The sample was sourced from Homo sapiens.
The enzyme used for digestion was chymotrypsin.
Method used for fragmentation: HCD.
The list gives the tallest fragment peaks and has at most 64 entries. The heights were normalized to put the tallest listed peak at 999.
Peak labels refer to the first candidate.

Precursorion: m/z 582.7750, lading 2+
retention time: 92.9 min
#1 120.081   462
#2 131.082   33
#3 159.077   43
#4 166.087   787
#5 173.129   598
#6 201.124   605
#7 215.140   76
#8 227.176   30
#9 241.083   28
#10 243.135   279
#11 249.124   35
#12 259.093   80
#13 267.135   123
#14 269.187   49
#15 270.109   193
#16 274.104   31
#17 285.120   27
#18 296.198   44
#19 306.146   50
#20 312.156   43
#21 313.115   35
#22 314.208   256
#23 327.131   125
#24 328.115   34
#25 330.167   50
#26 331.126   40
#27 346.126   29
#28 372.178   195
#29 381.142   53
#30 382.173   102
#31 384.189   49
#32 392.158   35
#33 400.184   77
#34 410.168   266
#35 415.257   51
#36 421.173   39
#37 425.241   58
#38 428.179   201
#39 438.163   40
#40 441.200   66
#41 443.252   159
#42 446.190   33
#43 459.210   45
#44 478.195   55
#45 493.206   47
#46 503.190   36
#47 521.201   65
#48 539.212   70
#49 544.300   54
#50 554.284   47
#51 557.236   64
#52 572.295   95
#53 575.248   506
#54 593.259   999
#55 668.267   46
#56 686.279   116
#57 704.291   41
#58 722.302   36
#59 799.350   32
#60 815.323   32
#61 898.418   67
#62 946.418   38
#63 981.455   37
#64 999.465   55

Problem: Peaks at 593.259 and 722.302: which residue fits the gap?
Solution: The interval measures 129.043 and matches glutamate (E), residue mass 129.043.

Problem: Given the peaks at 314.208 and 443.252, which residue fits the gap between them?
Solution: For a gap of 129.044, the match is glutamate (E), with residue mass 129.043.

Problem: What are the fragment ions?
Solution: y1 166.087, y2 267.135, y6 593.259, y7 722.302, b2 201.124, b3 314.208, b4 443.252, b5 572.295, b9 898.418, b10 999.465, y2-H2O 249.124, y3-H2O 306.146, y4-H2O 421.173, y5-H2O 478.195, y6-H2O 575.248, y7-H2O 704.291, y9-H2O 946.418, b3-H2O 296.198, b4-H2O 425.241, b5-H2O 554.284, b10-H2O 981.455, a2 173.129, a4 415.257, a5 544.300, internal GT-CO 131.082, internal GT 159.077, internal LE-CO 215.140, internal LL 227.176, internal EE-H2O 241.083, internal LE 243.135, internal EE 259.093, internal PGN[+0.9840] 270.109, internal N[+0.9840]GT 274.104, internal PGN[+0.9840]G 327.131, internal GN[+0.9840]GT 331.126, internal LEE 372.178, internal PGN[+0.9840]GT 428.179, immonium F 120.081

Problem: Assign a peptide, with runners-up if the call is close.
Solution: SLLEEPGN[+0.9840]GTF
Match confidence: strong, 95%
Next best: -

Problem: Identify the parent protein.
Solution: Polymeric immunoglobulin receptor (PIGR, P01833), residues 414 to 424.

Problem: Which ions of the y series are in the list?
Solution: y1, y2, y6 and y7.

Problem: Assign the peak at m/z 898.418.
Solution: The annotation at m/z 898.418 is b9, which stands for the first 9 residues (SLLEEPGNG), charge 1+.

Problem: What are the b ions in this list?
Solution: b2, b3, b4, b5, b9 and b10.